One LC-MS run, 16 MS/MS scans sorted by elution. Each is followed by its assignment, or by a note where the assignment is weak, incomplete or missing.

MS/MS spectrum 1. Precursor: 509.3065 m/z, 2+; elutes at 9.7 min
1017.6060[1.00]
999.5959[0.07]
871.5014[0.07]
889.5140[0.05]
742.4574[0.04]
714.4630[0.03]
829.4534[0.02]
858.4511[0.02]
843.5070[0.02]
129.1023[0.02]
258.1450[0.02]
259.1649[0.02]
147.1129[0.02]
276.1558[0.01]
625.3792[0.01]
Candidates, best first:
- RTGKVTVEK (90%)
Mods: none
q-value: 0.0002
Taxon: Homo sapiens
Matched peaks:
  1017.6060 precursor
  871.5014 b8
  742.4574 b7
  714.4630 a7
  843.5070 y8-H2O
  129.1023 y1-H2O
  258.1450 y2-H2O
  147.1129 y1
  276.1558 y2
  625.3792 b6-H2O

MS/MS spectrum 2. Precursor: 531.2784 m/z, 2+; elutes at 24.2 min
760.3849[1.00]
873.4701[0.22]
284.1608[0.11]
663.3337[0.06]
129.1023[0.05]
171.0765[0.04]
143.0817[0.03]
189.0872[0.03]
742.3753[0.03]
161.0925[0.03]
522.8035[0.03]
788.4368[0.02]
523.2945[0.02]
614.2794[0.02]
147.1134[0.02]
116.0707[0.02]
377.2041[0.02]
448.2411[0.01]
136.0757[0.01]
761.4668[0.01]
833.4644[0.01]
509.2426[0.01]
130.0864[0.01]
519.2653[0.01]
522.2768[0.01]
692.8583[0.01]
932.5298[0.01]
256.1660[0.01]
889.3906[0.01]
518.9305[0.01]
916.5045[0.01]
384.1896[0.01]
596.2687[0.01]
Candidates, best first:
- STLPSQATEK (99%)
Mods: none
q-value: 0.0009
Taxon: Homo sapiens
Matched peaks:
  760.3849 y7
  873.4701 y8
  284.1608 b3-H2O
  663.3337 y6
  129.1023 y1-H2O
  171.0765 b2-H2O
  189.0872 b2
  742.3753 y7-H2O
  161.0925 a2
  614.2794 PSQATE internal
  147.1134 y1
  377.2041 y3
  448.2411 y4
  130.0864 y1-NH3
  522.2768 precursor-H2O++
  384.1896 PSQA internal

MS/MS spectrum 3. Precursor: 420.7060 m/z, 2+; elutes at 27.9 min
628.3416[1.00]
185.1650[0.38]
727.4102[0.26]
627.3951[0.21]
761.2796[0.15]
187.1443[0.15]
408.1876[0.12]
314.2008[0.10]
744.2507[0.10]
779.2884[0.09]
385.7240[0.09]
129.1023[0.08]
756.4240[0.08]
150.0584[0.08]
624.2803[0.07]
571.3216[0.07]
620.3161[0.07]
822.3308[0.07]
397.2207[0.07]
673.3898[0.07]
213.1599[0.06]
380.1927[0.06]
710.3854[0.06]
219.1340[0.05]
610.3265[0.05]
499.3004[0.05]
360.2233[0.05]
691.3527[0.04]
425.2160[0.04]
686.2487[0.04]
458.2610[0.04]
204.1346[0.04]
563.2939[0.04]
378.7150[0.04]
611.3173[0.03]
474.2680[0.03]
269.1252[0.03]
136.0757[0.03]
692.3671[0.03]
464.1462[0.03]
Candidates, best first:
- AGPSHVAAM (90%)
Mods: none
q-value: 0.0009
Taxon: Homo sapiens
Matched peaks:
  150.0584 y1
  620.3161 b7
  691.3527 b8

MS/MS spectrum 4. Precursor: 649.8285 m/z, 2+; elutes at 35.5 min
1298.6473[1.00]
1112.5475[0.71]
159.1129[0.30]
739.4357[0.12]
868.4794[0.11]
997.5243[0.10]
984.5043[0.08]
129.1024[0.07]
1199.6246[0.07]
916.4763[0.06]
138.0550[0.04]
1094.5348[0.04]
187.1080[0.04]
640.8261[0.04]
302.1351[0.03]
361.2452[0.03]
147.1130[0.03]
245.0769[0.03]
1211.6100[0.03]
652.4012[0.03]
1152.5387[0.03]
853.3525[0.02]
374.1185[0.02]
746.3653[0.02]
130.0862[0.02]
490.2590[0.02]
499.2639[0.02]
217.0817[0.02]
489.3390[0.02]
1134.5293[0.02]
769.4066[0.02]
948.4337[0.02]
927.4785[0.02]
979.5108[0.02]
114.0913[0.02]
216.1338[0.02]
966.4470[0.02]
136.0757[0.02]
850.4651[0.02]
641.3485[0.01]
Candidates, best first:
- SVDEESYKTLK (99%)
Mods: none
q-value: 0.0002
Taxon: Homo sapiens
Matched peaks:
  1298.6473 precursor
  1112.5475 y9
  159.1129 a2
  739.4357 y6
  868.4794 y7
  997.5243 y8
  129.1024 y1-H2O
  1094.5348 y9-H2O
  187.1080 b2
  640.8261 precursor-H2O++
  302.1351 b3
  361.2452 y3
  147.1130 y1
  245.0769 DE internal
  1211.6100 y10
  652.4012 y5
  1152.5387 b10
  374.1185 DEE internal
  130.0862 y1-NH3
  490.2590 y8-H2O++
  499.2639 y8++
  217.0817 ES internal
  489.3390 y4
  1134.5293 b10-H2O
  979.5108 y8-H2O
  136.0757 imm. Y
  850.4651 y7-H2O

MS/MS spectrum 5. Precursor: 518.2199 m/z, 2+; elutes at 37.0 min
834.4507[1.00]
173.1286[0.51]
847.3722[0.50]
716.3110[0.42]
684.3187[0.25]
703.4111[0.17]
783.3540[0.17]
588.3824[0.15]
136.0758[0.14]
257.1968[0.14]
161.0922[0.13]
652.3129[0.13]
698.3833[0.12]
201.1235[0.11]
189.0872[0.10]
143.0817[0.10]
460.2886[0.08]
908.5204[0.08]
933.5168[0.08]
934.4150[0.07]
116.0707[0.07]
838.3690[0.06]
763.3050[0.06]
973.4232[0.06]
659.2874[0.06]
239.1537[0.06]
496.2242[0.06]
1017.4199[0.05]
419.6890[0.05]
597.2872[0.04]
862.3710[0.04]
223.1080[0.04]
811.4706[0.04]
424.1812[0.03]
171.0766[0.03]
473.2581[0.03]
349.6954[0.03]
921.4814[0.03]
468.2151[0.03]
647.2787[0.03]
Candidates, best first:
- STMGYMM(ox)AK (65%)
- STMGYM(ox)MAK (35%)
The fragments leave the site open.
Matched peaks (top candidate):
  716.3110 y6
  783.3540 y7-CH4SO
  136.0758 imm. Y
  161.0922 a2
  652.3129 y6-CH4SO
  201.1235 y2-NH3
  189.0872 b2
  659.2874 y5
  496.2242 y4
  424.1812 y7++
  171.0766 b2-H2O
Apparently also in the isolation window: TVMDKTRAL (2+), giving y4 460.2886, y5 588.3824, y6 703.4111, y7 834.4507, y8 933.5168

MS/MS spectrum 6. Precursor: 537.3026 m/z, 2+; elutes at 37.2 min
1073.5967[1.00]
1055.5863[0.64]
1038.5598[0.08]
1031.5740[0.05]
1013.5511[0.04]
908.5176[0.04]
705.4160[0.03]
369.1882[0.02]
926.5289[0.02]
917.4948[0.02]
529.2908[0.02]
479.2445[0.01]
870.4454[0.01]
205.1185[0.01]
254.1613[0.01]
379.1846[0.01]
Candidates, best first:
- RPDRGRLGF (90%)
Mods: none
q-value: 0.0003
Taxon: Homo sapiens
Matched peaks:
  1073.5967 precursor
  908.5176 b8
  705.4160 y6
  369.1882 b3
  917.4948 y8
  254.1613 b2

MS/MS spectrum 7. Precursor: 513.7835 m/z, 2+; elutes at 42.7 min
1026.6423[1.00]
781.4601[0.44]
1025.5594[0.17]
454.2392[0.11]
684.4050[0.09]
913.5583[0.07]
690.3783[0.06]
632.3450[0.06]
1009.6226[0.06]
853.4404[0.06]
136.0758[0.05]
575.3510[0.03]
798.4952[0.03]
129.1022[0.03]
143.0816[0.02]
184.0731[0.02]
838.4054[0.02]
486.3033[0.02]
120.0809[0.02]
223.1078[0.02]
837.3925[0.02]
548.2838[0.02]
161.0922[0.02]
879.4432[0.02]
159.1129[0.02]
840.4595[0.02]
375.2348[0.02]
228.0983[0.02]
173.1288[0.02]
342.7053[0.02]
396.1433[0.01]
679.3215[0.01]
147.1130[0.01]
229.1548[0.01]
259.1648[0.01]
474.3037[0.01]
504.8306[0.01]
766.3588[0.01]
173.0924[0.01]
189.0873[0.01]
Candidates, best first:
- SVLDITHNK (50%)
Matched peaks:
  129.1022 y1-H2O
  159.1129 a2
  840.4595 y7
  147.1130 y1
Apparently also in the isolation window: STASMGGWTK (2+), giving b2 189.0873, y5 548.2838, y6 679.3215, y7 766.3588, y8 837.3925

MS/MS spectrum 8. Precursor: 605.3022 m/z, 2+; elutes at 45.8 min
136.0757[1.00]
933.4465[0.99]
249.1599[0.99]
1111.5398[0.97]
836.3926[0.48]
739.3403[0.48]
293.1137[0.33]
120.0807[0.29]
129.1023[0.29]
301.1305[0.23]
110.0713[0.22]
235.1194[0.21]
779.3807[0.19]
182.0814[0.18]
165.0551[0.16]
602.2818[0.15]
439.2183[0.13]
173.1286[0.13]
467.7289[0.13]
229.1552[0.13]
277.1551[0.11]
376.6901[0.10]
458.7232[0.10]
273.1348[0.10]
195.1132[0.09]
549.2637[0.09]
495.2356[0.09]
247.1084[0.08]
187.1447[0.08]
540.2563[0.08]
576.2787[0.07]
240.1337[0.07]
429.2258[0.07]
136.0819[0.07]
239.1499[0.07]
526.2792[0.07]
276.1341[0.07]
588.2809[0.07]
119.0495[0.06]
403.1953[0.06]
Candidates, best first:
- YLPPHYKEY (99%)
Mods: none
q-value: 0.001
Taxon: Homo sapiens
Matched peaks:
  136.0757 imm. Y
  933.4465 y7
  249.1599 a2
  836.3926 y6
  739.3403 y5
  293.1137 y2-H2O
  301.1305 HY internal
  110.0713 imm. H
  235.1194 PH internal
  182.0814 y1
  602.2818 y4
  439.2183 y3
  277.1551 b2
  273.1348 HY-CO internal
  195.1132 PP internal
  495.2356 PPHY internal
  429.2258 HYK internal
  526.2792 PHYK internal

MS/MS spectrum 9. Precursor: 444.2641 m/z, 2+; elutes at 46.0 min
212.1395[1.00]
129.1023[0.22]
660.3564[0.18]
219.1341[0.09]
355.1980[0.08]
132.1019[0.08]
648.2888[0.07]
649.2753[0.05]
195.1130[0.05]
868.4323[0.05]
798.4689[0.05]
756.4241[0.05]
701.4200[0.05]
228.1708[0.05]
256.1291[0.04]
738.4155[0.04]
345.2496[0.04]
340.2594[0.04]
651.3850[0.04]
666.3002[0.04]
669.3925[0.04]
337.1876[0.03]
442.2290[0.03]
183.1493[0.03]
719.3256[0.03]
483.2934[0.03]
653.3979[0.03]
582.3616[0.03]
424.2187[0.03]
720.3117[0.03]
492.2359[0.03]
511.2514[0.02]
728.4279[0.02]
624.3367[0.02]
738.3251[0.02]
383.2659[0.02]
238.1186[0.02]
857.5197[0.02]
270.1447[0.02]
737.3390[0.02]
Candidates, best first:
- KVPGTVSSL (99%)
Mods: none
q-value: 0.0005
Taxon: Homo sapiens
Matched peaks:
  660.3564 y7
  219.1341 y2
  355.1980 VPGT internal
  132.1019 y1
  756.4241 b8
  228.1708 b2
  256.1291 PGT internal
  738.4155 b8-H2O
  651.3850 b7-H2O
  669.3925 b7
  442.2290 PGTVS internal
  483.2934 b5
  582.3616 b6
  728.4279 a8
  238.1186 PGT-H2O internal

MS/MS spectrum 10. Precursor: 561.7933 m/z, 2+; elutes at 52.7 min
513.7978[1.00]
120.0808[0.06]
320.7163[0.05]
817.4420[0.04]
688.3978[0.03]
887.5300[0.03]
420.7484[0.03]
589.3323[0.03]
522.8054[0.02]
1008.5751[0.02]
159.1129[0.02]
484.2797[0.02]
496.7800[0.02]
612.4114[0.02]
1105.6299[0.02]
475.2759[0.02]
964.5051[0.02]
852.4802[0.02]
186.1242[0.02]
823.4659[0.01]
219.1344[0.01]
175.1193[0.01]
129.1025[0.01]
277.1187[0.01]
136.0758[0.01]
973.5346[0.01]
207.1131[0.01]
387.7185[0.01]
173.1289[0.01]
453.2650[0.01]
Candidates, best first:
- ASFEVNSLQK (90%)
Mods: none
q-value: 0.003
Taxon: Homo sapiens
Matched peaks:
  120.0808 imm. F
  817.4420 y7
  688.3978 y6
  589.3323 y5
  964.5051 y8
  129.1025 y1-H2O

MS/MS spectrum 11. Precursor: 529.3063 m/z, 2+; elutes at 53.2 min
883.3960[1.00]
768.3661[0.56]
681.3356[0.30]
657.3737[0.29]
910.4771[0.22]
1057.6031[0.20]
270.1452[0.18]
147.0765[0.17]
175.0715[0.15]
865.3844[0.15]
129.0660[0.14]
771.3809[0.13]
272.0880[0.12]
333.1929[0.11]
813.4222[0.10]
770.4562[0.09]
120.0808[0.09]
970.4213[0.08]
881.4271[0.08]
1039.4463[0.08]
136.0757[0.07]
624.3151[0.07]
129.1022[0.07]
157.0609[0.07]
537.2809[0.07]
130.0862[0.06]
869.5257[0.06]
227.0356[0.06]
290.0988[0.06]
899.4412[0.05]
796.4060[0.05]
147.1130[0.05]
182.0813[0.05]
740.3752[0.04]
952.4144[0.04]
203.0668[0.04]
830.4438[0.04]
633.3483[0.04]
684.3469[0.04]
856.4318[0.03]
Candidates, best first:
- STVLPLYHK (65%)
Matched peaks:
  657.3737 y5
  1057.6031 precursor
  270.1452 b3-H2O
  770.4562 y6
  136.0757 imm. Y
  129.1022 y1-H2O
  130.0862 y1-NH3
  869.5257 y7
  147.1130 y1
Apparently also in the isolation window: SSDSGSGFWK (2+), giving b2 175.0715, b3 290.0988, y2 333.1929, y4 537.2809, y5 624.3151, y6 681.3356, y7 768.3661, y8 883.3960, y9 970.4213

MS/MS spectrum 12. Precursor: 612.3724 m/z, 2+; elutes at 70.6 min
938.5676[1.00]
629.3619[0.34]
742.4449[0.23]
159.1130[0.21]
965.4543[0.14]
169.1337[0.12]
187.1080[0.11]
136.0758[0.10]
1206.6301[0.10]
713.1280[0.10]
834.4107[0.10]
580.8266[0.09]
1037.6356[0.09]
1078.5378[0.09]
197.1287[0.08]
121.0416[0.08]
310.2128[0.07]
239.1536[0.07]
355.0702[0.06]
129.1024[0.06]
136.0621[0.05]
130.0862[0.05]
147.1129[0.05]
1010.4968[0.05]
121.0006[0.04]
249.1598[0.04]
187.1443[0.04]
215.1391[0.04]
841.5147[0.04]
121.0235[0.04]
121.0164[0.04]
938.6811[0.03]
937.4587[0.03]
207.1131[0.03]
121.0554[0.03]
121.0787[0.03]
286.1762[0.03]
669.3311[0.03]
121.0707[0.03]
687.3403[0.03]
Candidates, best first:
- SVVPVLPSAVQK (99%)
Mods: none
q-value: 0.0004
Taxon: Homo sapiens
Matched peaks:
  938.5676 y9
  629.3619 y6
  742.4449 y7
  159.1130 a2
  169.1337 VP-CO internal
  187.1080 b2
  1037.6356 y10
  197.1287 VP internal
  310.2128 PVL internal
  129.1024 y1-H2O
  130.0862 y1-NH3
  147.1129 y1
  841.5147 y8
  286.1762 b3
Apparently also in the isolation window: RTDNISFMLK (2+), giving b6 687.3403, b7 834.4107, b8 965.4543, b9 1078.5378

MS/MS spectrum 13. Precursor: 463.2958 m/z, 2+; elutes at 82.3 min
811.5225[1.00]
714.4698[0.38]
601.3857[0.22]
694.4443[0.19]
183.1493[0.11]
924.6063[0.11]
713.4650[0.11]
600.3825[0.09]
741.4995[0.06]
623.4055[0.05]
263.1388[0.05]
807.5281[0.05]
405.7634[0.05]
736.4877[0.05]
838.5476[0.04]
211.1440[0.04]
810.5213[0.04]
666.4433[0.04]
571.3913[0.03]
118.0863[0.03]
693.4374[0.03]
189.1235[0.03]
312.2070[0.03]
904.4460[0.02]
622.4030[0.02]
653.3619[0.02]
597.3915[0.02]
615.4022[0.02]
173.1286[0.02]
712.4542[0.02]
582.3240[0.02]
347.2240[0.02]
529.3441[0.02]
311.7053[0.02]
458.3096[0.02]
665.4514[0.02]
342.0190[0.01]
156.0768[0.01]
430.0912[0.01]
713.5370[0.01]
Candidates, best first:
- SPGLLVRAL (90%)
Mods: none
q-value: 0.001
Taxon: Homo sapiens
Matched peaks:
  741.4995 y7
  838.5476 y8
  571.3913 y5
  458.3096 y4
Apparently also in the isolation window: LPLARLAAV (2+), giving y1 118.0863, y2 189.1235, b2 211.1440, y5 529.3441, y6 600.3825, y7 713.4650, y8 810.5213

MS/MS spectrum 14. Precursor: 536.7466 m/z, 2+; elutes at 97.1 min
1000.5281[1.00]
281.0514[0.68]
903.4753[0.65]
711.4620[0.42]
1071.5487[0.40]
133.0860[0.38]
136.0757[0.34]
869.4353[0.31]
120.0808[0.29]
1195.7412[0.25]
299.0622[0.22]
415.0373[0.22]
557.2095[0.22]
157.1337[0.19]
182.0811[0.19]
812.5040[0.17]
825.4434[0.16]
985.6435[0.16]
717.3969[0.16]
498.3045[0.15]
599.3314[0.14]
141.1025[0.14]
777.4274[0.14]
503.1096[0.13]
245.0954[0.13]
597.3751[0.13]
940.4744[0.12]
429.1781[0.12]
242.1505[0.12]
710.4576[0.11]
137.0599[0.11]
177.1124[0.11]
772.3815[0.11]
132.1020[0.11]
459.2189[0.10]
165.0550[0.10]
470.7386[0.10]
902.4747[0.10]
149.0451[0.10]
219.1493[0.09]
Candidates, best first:
- AIFPSPMM(ox)Y (50%)
- AIFPSPM(ox)MY (40%)
The fragments leave the site open.
Taxon: Homo sapiens
Matched peaks (top candidate):
  136.0757 imm. Y
  120.0808 imm. F
  557.2095 y4
  157.1337 a2
  182.0811 y1

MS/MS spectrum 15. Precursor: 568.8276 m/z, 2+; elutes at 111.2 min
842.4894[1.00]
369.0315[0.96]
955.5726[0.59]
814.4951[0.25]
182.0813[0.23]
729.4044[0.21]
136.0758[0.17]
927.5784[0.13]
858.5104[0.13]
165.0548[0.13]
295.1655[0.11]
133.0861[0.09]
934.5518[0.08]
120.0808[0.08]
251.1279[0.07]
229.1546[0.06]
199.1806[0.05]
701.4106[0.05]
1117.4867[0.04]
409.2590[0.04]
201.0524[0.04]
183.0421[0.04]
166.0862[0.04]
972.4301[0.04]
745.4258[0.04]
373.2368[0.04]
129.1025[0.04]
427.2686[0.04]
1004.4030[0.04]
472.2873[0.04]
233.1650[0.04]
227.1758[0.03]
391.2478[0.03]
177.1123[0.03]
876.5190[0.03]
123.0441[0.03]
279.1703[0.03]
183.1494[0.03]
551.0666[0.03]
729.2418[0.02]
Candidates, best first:
- TTLRWALLY (99%)
Mods: none
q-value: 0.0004
Taxon: Homo sapiens
Matched peaks:
  842.4894 b7
  955.5726 b8
  814.4951 a7
  182.0813 y1
  729.4044 b6
  136.0758 imm. Y
  927.5784 a8
  295.1655 y2
  934.5518 y7
  199.1806 LL-CO internal
  701.4106 a6
  472.2873 b4
  227.1758 LL internal

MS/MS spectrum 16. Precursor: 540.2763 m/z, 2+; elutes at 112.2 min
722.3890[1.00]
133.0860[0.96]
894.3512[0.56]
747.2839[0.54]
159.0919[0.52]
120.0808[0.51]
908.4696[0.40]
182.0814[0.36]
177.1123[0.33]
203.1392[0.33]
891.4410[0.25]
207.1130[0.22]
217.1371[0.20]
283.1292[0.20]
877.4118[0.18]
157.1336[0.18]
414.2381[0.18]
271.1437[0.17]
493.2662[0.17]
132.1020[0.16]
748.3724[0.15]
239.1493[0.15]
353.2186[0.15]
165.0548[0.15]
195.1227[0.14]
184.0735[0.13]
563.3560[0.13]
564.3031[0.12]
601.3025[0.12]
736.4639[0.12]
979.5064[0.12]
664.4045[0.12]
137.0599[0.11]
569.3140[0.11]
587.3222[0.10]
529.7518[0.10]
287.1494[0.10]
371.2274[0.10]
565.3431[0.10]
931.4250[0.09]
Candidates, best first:
- MIIENFEAL (90%)
- IMFVQEEAL (10%)
The fragments do not clearly separate these candidates.
Mods: none
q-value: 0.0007
Taxon: Homo sapiens
Matched peaks (top candidate):
  120.0808 imm. F
  203.1392 y2
  217.1371 a2
  877.4118 b7
  132.1020 y1
  748.3724 b6
  601.3025 b5
  931.4250 b8-NH3

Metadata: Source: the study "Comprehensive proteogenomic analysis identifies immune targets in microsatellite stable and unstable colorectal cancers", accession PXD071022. Sample: Homo sapiens. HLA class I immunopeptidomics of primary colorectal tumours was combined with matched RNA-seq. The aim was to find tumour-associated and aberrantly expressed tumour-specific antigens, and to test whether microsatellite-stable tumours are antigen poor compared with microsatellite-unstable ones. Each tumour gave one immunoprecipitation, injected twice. Experimental condition: material: primary tumor tissue (colon); clinical group: colorectal adenocarcinoma; extract: HLA class I peptides (W6/32 immunoprecipitation). There was no protease digestion in this experiment. The mass spectrometer was Orbitrap Ascend.